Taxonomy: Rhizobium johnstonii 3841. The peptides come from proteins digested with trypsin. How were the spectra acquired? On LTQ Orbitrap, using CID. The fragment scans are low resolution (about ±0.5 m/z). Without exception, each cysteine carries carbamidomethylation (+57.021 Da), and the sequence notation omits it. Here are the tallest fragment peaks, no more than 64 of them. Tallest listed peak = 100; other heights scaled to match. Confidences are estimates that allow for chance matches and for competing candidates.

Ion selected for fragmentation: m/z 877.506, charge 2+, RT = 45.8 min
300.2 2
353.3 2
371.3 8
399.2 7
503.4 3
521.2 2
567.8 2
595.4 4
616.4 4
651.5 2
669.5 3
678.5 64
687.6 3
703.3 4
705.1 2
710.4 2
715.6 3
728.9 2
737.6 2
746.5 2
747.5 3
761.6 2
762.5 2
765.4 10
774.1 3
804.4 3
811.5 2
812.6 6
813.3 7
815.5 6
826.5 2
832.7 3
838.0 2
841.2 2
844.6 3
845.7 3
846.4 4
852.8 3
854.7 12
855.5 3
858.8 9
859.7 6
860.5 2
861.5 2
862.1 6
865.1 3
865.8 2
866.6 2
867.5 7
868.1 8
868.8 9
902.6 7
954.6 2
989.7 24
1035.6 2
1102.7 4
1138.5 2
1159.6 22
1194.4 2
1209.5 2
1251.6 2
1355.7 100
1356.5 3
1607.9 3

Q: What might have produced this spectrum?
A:
1. LEGVPVGISSGAALTAAIK, probability 99%

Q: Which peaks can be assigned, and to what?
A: b3+ = 300.2, a4+ = 371.3, b4+ = 399.2, y5+ = 503.4, b6+ = 595.4, y6+ = 616.4, y15++ = 678.5, y7+ = 687.6, a8+ = 737.6, b8-H2O+ = 747.5, b8+ = 765.4, y9+ = 815.5, prec-H2O++ = 868.8, y10+ = 902.6, y11+ = 989.7, y12+ = 1102.7, b13+ = 1138.5, y13+ = 1159.6, b14+ = 1251.6, y15+ = 1355.7, y15+ isotope = 1356.5, b18+ = 1607.9

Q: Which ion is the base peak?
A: m/z 1355.7 represents y15+, namely the last 15 residues (PVGISSGAALTAAIK), charge 1+.